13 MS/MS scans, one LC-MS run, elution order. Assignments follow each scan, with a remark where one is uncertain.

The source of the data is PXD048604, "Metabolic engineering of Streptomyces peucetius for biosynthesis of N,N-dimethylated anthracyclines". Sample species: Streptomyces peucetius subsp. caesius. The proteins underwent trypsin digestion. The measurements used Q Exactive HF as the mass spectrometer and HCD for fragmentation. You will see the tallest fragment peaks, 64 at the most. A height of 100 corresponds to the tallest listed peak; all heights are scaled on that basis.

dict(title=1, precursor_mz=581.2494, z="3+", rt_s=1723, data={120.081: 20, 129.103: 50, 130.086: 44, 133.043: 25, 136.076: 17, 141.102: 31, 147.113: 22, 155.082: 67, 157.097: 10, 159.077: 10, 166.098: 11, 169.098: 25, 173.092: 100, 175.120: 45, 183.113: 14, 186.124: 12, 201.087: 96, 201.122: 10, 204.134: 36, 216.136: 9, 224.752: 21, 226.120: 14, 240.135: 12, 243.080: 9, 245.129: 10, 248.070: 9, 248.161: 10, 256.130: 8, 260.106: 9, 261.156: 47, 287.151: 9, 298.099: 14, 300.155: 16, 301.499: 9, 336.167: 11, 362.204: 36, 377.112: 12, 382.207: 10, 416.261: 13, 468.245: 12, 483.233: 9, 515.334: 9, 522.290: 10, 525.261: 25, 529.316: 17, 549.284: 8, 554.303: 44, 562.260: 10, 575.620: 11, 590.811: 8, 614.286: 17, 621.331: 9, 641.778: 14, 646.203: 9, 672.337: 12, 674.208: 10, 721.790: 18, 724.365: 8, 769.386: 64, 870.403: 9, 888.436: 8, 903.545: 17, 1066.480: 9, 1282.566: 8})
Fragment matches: no assignments
Sequence: no reliable match
Precursor neutral mass: 1740.726 Da

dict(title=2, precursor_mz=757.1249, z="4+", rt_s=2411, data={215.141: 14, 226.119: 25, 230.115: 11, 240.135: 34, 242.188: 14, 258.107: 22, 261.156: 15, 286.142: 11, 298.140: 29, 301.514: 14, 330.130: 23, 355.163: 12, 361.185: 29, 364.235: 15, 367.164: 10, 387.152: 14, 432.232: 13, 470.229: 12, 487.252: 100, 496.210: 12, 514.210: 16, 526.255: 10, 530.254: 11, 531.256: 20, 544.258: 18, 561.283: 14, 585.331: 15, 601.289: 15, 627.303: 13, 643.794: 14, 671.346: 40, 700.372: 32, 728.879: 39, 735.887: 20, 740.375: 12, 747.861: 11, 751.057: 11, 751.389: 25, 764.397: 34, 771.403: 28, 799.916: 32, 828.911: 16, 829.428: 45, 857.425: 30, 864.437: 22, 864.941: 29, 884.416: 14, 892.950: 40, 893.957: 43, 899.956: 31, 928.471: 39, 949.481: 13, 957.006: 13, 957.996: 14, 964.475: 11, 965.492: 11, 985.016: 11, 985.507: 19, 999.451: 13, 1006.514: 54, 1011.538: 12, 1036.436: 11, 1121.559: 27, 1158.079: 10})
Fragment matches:
m/z 892.950: y16^2+
m/z 728.879: y12^2+
m/z 928.471: y17^2+
m/z 764.397: y13^2+
m/z 700.372: y11^2+
m/z 799.916: y14^2+
m/z 857.425: y15^2+
m/z 298.140: int(PAE)
m/z 330.130: b3
m/z 258.107: int(AAD)
m/z 544.258: b5
m/z 585.331: y9^2+
m/z 627.303: int(PAESEL)
m/z 985.016: y18^2+
m/z 230.115: int(AGT)
m/z 526.255: b5-18
Sequence: AEELTPAESELAADAAGTEGEERPIK(cam)QR
Match confidence: unlikely, 25%
Alternatives: AEELTPAESELAADAAGTEGE(cam)ERPIKQR - unlikely, 5%; AEELTPAESELAADAAGTEGEE(cam)RPIKQR - unlikely, 5%; anything else - likely, 65%
The fragments leave the site open.
Precursor neutral mass: 3024.470 Da

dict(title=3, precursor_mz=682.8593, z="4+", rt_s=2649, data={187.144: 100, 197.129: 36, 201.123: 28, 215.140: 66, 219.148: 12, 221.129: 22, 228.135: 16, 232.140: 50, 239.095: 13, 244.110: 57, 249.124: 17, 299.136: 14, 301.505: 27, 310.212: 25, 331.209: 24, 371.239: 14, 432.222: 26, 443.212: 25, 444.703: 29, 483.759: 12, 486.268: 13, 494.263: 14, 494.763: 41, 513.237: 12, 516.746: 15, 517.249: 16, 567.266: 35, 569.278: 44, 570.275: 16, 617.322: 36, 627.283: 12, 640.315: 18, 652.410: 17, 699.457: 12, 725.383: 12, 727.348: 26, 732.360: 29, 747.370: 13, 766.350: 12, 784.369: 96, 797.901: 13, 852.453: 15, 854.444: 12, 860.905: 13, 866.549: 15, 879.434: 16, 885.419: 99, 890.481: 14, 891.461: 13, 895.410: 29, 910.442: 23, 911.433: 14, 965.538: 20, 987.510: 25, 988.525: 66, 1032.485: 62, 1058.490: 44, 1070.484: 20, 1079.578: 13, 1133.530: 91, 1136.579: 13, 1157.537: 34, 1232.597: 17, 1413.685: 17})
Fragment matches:
m/z 187.144: a2
m/z 885.419: y9
m/z 784.369: y8
m/z 1133.530: y11
m/z 215.140: b2
m/z 1032.485: y10
m/z 232.140: y2
m/z 569.278: y5
m/z 197.129: b2-18
m/z 567.266: y11^2+
m/z 201.123: int(TV)
m/z 727.348: y7
m/z 432.222: y4
m/z 310.212: b3-18
m/z 443.212: y9^2+
m/z 221.129: int(TF-28)
m/z 640.315: y6
m/z 1232.597: y12
m/z 249.124: int(TF)
m/z 517.249: y10^2+ 13C
m/z 516.746: y10^2+
m/z 866.549: b8
m/z 371.239: int(TIR)
m/z 766.350: y8-18
Sequence: LTLTIRPAPTDGGTTVTFTGSAHAEGR selected as M+1
Match confidence: probable, 90%
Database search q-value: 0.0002; Precursor neutral mass: 2727.408 Da (M+1 peak)

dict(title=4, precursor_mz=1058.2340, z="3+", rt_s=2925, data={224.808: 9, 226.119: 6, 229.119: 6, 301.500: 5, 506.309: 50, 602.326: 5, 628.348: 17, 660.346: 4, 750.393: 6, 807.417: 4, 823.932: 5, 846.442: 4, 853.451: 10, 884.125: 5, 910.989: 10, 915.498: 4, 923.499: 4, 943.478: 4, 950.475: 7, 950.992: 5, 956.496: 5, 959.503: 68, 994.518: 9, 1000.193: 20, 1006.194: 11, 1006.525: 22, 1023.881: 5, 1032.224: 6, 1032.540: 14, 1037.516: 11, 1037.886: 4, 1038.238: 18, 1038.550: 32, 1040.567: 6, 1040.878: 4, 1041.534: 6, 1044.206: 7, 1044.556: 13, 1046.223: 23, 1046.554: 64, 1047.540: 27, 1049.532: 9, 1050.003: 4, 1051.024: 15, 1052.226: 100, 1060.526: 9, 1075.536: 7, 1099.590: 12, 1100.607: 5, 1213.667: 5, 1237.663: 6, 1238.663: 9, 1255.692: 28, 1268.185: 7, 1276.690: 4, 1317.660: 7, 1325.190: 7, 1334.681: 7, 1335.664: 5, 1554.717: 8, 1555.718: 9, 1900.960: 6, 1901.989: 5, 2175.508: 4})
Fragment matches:
m/z 1052.226: precursor-18^3+
m/z 959.503: b17^2+
m/z 506.309: y4
m/z 1255.692: y11
m/z 628.348: y11^2+
m/z 1099.590: y9
m/z 853.451: b15^2+
m/z 1238.663: y11-17
m/z 1268.185: b23-17^2+
m/z 1325.190: b24-18^2+
m/z 1900.960: b17-17
m/z 226.119: int(PQ)
m/z 1237.663: y11-18
m/z 950.992: b17-17^2+
m/z 1276.690: b23^2+
m/z 943.478: b9
m/z 846.442: y7
Sequence: SALPTTSREWHLVARPN(deam)GVPRPQDFALR
Match confidence: likely, 75%
Alternatives: anything else - unlikely, 25%
Precursor neutral mass: 3171.680 Da

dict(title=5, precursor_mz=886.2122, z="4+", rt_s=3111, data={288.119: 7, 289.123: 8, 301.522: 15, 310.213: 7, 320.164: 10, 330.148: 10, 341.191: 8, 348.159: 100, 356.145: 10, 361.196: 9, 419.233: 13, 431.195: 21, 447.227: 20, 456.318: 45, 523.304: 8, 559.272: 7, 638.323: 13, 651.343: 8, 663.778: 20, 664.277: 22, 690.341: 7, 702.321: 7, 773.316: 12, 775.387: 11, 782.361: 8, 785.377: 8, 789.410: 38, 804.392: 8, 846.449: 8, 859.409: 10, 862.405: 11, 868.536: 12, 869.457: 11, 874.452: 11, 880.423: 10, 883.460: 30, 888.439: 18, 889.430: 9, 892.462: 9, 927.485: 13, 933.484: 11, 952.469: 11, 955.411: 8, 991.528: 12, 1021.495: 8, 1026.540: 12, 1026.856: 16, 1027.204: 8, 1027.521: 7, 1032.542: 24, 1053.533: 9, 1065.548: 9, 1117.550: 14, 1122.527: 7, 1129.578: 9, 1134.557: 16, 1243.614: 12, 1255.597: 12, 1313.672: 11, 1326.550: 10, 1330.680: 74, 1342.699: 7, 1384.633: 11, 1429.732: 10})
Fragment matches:
m/z 348.159: b3
m/z 1330.680: y12
m/z 1032.542: y29^3+
m/z 447.227: b4
m/z 888.439: y8
m/z 1134.557: y10
m/z 1117.550: y10-17
m/z 419.233: a4
m/z 1313.672: y24^2+
m/z 775.387: y14-17^2+
m/z 1429.732: y13
m/z 320.164: a3
m/z 330.148: b3-18
m/z 1065.548: y30^3+
m/z 1129.578: y21-17^2+
m/z 1053.533: b10
m/z 341.191: y3
m/z 559.272: y10-17^2+
m/z 310.213: int(IVP)
Sequence: SM(ox)IVPAMLGHTIAVHN(deam)GKTHVPVFVTESMVGHK
Match confidence: possible, 55%
Alternatives: anything else - possible, 45%
Precursor neutral mass: 3540.820 Da

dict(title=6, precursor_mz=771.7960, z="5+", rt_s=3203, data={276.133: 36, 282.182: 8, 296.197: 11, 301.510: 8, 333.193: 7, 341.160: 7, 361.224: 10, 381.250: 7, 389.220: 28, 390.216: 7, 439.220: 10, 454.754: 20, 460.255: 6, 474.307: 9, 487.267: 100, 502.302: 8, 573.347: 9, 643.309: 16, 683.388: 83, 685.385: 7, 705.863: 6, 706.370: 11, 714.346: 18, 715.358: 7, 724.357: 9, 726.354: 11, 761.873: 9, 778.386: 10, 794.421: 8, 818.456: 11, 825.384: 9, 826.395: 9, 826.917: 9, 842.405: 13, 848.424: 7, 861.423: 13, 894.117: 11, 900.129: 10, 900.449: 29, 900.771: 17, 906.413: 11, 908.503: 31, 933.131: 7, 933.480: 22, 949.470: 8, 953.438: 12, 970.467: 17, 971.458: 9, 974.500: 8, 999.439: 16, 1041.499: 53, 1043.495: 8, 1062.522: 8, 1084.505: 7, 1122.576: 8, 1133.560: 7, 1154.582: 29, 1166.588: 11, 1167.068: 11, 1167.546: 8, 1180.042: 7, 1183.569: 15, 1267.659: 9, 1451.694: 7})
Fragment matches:
m/z 487.267: y4
m/z 683.388: y6
m/z 908.503: y8
m/z 454.754: y8^2+
m/z 1183.569: b11
m/z 1166.588: b21^2+
m/z 706.370: b13^2+ 13C
m/z 761.873: b14-17^2+
m/z 825.384: b7
m/z 949.470: b17^2+
m/z 794.421: y7-17
m/z 333.193: y2
m/z 341.160: int(PGW)
m/z 848.424: y23^3+
m/z 390.216: y3
m/z 1084.505: b10
m/z 705.863: b13^2+
Sequence: VPNERDNASTVKVEINMPAEHPLSSVMPQPVPGWK selected as M+1
Match confidence: probable, 85%
Alternatives: anything else - unlikely, 15%
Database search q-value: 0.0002; Precursor neutral mass: 3853.944 Da (M+1 peak)

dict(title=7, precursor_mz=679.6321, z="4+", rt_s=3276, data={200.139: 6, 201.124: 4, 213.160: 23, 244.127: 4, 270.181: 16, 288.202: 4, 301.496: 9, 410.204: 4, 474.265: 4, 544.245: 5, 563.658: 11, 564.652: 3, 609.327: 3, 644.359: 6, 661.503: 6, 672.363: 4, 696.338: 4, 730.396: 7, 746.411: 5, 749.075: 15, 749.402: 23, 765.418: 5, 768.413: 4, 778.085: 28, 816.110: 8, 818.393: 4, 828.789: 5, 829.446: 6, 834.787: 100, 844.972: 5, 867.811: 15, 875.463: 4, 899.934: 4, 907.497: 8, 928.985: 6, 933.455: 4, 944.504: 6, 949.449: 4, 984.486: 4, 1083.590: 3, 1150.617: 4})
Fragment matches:
m/z 834.787: y24^3+
m/z 778.085: y22^3+
m/z 213.160: b2
m/z 270.181: b3
m/z 749.075: y21^3+
m/z 867.811: y25^3+
m/z 563.658: y15^3+
m/z 907.497: y9
m/z 644.359: y12-18^2+
m/z 944.504: y17-17^2+
m/z 765.418: y7
m/z 844.972: y15^2+
m/z 201.124: int(LS)
m/z 609.327: y5
Sequence: LVGLSGPSVTDRINRLEAAGVITGYR selected as M+1
Match confidence: probable, 90%
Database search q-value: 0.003; Taxon: Streptomyces peucetius; Precursor neutral mass: 2714.499 Da (M+1 peak)

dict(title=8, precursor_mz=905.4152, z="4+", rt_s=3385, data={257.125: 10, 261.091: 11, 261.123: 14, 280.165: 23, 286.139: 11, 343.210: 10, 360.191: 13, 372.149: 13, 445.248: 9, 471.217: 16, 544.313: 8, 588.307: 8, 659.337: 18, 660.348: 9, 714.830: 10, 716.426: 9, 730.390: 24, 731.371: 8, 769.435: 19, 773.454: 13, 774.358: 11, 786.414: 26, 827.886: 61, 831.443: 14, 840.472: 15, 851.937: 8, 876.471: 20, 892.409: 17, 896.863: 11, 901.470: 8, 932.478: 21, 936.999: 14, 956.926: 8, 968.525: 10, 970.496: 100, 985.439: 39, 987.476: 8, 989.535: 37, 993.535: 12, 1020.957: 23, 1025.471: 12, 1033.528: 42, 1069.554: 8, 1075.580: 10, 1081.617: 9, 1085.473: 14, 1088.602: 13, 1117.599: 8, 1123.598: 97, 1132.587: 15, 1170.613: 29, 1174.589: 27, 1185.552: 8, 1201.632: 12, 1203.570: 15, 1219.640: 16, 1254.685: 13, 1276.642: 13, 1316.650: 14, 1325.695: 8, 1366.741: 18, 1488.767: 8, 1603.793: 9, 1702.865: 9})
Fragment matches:
m/z 827.886: y15^2+
m/z 985.439: y18^2+
m/z 1020.957: y19^2+
m/z 892.409: y16^2+
m/z 1203.570: b11
m/z 1085.473: y20^2+
m/z 1316.650: b12
m/z 714.830: y13^2+
m/z 956.926: y17^2+
m/z 1185.552: b11-18
Sequence: EADEVN(deam)ARFVALMEAGEEPESEAAMAAAEEHRR selected as M+2
Match confidence: probable, 90%
Precursor neutral mass: 3617.632 Da (M+2 peak)

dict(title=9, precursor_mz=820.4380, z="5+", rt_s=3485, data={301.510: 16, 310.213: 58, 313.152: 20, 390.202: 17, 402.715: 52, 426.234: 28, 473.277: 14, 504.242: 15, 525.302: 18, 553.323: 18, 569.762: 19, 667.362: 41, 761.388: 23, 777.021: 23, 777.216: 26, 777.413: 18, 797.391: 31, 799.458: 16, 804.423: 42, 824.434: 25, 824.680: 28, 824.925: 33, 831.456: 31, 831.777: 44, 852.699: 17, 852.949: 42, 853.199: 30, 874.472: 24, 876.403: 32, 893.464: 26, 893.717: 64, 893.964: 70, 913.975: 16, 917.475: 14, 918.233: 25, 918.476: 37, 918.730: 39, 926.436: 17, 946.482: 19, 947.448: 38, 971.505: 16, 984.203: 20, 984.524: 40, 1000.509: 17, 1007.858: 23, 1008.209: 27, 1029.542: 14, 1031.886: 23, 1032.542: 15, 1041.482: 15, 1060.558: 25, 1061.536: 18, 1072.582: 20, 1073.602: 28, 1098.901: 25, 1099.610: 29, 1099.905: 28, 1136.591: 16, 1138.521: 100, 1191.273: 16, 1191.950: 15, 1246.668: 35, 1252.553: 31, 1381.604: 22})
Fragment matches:
m/z 310.213: int(PLV)
m/z 402.715: y7^2+
m/z 804.423: y7
m/z 667.362: y6
m/z 1246.668: y21^2+
m/z 831.456: y21^3+
m/z 426.234: b5
m/z 1098.901: y29^3+
m/z 1060.558: y28^3+
m/z 761.388: y19^3+
m/z 1007.858: y26^3+
m/z 984.203: y25^3+
m/z 313.152: b4
m/z 553.323: y5
m/z 525.302: b6
m/z 971.505: b19^2+
m/z 1136.591: y30^3+
m/z 913.975: y15^2+
m/z 473.277: int(PLVY)
Sequence: SGAPLVYLDSAATTQKPLQVLDAERDFYLKHNAAVHR selected as M+3
Match confidence: probable, 90%
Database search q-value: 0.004; Precursor neutral mass: 4097.154 Da (M+3 peak)

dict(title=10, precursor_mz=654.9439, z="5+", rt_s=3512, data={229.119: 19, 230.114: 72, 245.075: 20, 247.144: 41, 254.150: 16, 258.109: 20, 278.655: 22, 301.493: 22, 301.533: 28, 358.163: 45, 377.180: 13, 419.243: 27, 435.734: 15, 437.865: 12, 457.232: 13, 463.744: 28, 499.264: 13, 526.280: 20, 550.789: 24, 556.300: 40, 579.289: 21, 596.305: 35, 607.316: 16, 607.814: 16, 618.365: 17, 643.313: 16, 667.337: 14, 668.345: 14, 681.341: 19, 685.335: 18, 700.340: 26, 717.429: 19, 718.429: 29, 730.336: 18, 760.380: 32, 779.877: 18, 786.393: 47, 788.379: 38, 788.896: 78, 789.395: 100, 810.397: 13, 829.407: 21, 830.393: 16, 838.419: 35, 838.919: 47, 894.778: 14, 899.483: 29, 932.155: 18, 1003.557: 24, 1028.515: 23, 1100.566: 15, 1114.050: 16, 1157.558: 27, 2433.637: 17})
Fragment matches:
m/z 230.114: b2
m/z 786.393: y6
m/z 358.163: int(LDE)
m/z 556.300: y4
m/z 899.483: y7
m/z 419.243: y3
m/z 1157.558: y9
m/z 700.340: y11^2+
m/z 1028.515: y8
m/z 278.655: y4^2+
m/z 579.289: y9^2+
m/z 229.119: y5^3+
m/z 685.335: y5
m/z 932.155: y23^3+
m/z 643.313: y10^2+
m/z 668.345: y5-18 13C
m/z 667.337: y5-18
m/z 457.232: int(VLDE)
m/z 377.180: b3
Sequence: TQFVLDELVNKEKLNVNQEELTEHLMR selected as M+1
Match confidence: likely, 75%
Alternatives: TQFVLDELVNKEKLN(deam)VNQEELTEHLMR - unlikely, 5%; TQFVLDELVN(deam)KEKLNVNQEELTEHLMR - unlikely, 5%
A deamidated peptide is hard to tell from a heavier isotope of the unmodified one.
Taxon: Streptomyces peucetius; Precursor neutral mass: 3269.683 Da (M+1 peak)

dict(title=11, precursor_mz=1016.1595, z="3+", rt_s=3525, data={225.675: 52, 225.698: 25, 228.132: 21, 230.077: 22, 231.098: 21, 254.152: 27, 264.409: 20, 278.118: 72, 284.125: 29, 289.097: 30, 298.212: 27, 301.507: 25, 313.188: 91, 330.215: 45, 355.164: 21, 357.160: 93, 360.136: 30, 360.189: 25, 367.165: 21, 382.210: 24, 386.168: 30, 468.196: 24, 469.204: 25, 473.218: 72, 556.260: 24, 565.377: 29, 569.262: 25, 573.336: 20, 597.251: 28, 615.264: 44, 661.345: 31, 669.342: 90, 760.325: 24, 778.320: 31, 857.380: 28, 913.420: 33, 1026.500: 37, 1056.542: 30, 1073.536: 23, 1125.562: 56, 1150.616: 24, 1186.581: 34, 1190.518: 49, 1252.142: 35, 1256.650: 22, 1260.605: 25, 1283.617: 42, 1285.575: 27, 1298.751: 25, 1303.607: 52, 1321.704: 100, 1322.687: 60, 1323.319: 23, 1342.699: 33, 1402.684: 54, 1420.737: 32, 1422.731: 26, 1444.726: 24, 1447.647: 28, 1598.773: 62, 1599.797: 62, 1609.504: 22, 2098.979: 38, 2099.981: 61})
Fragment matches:
m/z 357.160: int(C(cam)PV)
m/z 313.188: b3
m/z 669.342: b6
m/z 473.218: b4
m/z 278.118: y2
m/z 1402.684: y13
m/z 1303.607: y12
m/z 1190.518: y11
m/z 615.264: int(PEGTTE)
m/z 1283.617: b12
m/z 360.136: int(AQC(cam))
m/z 284.125: int(PEG)
m/z 360.189: int(YPV)
m/z 230.077: int(GGD)
Sequence: IAQC(cam)PVPEGTTEYPVVIRPIMEGGGDVC(cam) selected as M+2
Match confidence: probable, 90%
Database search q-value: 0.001; Precursor neutral mass: 3045.457 Da (M+2 peak)

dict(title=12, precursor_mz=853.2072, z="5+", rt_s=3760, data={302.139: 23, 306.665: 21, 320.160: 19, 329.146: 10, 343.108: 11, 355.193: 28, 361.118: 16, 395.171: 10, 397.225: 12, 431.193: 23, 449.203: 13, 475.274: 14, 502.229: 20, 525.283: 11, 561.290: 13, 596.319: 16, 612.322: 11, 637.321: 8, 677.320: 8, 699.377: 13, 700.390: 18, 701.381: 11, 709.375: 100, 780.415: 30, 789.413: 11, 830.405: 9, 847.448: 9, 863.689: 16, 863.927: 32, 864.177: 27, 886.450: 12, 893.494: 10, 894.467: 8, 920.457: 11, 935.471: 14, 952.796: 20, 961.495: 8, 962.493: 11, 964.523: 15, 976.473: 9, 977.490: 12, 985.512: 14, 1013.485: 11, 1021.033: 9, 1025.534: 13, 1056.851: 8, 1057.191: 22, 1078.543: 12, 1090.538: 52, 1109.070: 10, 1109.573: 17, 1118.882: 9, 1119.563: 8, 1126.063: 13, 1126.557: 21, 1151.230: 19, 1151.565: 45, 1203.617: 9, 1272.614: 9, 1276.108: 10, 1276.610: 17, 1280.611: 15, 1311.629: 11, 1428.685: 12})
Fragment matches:
m/z 709.375: y6
m/z 1090.538: y19^2+
m/z 1151.565: y30^3+ 13C
m/z 780.415: y7
m/z 355.193: y6^2+
m/z 431.193: b4-18
m/z 1057.191: y28^3+ 13C
m/z 306.665: y5^2+
m/z 1126.557: y20^2+ 13C
m/z 952.796: y25^3+
m/z 502.229: b5-18
m/z 320.160: b3
m/z 1151.230: y30^3+
m/z 1276.610: y22^2+ 13C
m/z 596.319: int(PWLQA)
m/z 361.118: int(EAC(cam))
m/z 964.523: y9
m/z 1126.063: y20^2+
m/z 449.203: b4
m/z 397.225: int(PWL)
m/z 1428.685: y25^2+
m/z 977.490: y17^2+
m/z 920.457: y16^2+
m/z 343.108: int(EAC(cam)-18)
m/z 525.283: int(PWLQ)
m/z 1311.629: y23^2+
m/z 789.413: y14^2+
m/z 612.322: y5
m/z 893.494: y8
m/z 1276.108: y22^2+
m/z 976.473: y26^3+
m/z 1118.882: y29^3+
m/z 1056.851: y28^3+
m/z 677.320: int(PHANWA)
Sequence: AFTEAC(cam)EPWLQAPHANWAPENFDRAAWEAIAPHAQTR selected as M+2
Match confidence: confident, 98%
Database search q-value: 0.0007; Precursor neutral mass: 4261.000 Da (M+2 peak)

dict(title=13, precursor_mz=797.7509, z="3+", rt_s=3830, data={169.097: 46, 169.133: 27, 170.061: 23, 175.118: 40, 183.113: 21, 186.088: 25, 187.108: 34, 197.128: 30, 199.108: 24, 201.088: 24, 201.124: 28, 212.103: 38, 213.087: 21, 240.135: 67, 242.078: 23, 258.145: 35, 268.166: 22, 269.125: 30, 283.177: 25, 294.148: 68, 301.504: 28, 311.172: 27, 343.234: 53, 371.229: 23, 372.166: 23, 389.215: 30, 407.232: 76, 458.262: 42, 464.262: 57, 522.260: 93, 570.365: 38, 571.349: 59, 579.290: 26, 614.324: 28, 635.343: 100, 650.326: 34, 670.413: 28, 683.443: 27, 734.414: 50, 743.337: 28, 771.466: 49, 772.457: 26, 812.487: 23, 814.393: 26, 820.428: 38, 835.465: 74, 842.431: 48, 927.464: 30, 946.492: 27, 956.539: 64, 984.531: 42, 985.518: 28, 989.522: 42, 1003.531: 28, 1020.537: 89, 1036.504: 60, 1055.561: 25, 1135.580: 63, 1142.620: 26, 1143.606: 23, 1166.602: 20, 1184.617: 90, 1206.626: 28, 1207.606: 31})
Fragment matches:
m/z 635.343: y5
m/z 522.260: y4
m/z 1184.617: b12
m/z 1020.537: y9
m/z 407.232: y3
m/z 835.465: y7
m/z 294.148: y2
m/z 240.135: b3-18
m/z 956.539: a10
m/z 571.349: y5-64
m/z 343.234: a4
m/z 734.414: y6
m/z 771.466: y7-64
m/z 169.097: b2-18
m/z 984.531: b10
m/z 458.262: y4-64
m/z 570.365: b6
m/z 258.145: b3
m/z 187.108: b2
m/z 1206.626: y10
m/z 670.413: y6-64
m/z 201.124: int(TV)
m/z 946.492: y8-17
m/z 683.443: b7
m/z 1142.620: y10-64
m/z 186.088: int(GQ)
m/z 1055.561: b11
m/z 201.088: int(AE)
m/z 371.229: b4
m/z 372.166: int(WGQ)
m/z 812.487: b8
m/z 183.113: int(TV-18)
m/z 1166.602: b12-18
Sequence: VSALKALEGDAEWGQTVLDLM(ox)K selected as M+1
Match confidence: confident, 99%
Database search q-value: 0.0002; Taxon: Streptomyces peucetius; Precursor neutral mass: 2390.231 Da (M+1 peak)